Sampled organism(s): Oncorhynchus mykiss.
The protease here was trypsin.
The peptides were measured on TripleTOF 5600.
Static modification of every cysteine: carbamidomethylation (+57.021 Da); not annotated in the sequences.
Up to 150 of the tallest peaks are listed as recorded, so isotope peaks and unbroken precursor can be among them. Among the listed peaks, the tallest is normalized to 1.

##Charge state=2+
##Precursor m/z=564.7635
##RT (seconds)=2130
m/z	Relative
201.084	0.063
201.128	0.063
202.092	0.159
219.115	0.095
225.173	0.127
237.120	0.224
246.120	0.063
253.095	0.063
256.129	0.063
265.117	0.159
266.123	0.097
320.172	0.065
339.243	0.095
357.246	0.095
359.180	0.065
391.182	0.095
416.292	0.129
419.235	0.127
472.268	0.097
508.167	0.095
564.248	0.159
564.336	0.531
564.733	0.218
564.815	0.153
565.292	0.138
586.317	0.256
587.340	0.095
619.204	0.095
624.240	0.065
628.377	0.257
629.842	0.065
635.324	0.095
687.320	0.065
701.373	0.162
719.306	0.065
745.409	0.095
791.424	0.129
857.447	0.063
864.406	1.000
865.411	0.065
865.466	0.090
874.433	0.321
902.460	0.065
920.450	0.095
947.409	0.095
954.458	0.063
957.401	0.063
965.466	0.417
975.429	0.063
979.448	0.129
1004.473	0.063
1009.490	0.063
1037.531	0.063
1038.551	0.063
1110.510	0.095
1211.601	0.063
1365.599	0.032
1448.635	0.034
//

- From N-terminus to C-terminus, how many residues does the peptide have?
  It contains 9 residues.

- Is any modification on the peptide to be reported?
  No.

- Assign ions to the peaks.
  - y7, 864.406
- y8, 965.466
- y5, 586.317
- a2, 237.120
- b2, 265.117
- y4, 472.268
- y3, 357.246
- int YDND, 508.167
- y7 isotope, 865.411

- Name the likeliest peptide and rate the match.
  1. YTYDNDPIK (confidence 99%)

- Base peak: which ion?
  Assignment for m/z 864.406: y7, i.e. the last 7 residues (YDNDPIK), charge 1+.

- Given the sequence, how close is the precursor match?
  The calculated m/z is 564.7640, so the error is -0.9 ppm.

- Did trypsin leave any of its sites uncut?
  No site was missed.